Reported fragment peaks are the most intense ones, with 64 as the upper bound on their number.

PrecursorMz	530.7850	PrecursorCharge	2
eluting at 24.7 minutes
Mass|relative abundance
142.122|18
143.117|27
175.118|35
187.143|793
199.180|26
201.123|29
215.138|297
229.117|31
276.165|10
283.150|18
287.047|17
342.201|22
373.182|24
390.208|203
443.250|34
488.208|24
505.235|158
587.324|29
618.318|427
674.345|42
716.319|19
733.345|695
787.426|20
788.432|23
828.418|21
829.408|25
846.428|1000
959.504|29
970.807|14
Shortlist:
  TLLDIDNTR - 0.99
Modified residues: none | Chemical formula: C44H77N13O17 | Theoretical neutral mass: 1059.5560 Da | Precursor mass error: -0.6 ppm | Bond coverage: 8 of 8 | Protein: Keratin, type I cytoskeletal 9 (KRT9, P35527) | Residues: 225-233 | Observed mass: 1059.555 Da
Fragment assignments:
846.428,y(7)
187.143,a(2)
733.345,y(6)
618.318,y(5)
215.138,b(2)
390.208,y(3)
505.235,y(4)
175.118,y(1)
443.250,b(4)
229.117,int. LD
959.504,y(8)
201.123,int. LD-28
829.408,y(7)-17
373.182,y(3)-17
488.208,y(4)-17
342.201,int. LLD
828.418,y(7)-18
716.319,y(6)-17
276.165,y(2)

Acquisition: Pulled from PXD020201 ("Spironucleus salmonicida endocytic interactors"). Source organism: Spironucleus salmonicida. Native anti-HA co-immunoprecipitation from wild-type and HA-CHC transgenic S. salmonicida trophozoites without cross-linking; SDS-PAGE, Instant blue staining, in-gel trypsin digestion; label-free LC-MS/MS on Orbitrap Fusion Lumos; Scaffold spectral-count filtering. The sample: extract: native anti-HA co-immunoprecipitation eluate. Digestion enzyme: trypsin. Instrument | Orbitrap Fusion Lumos.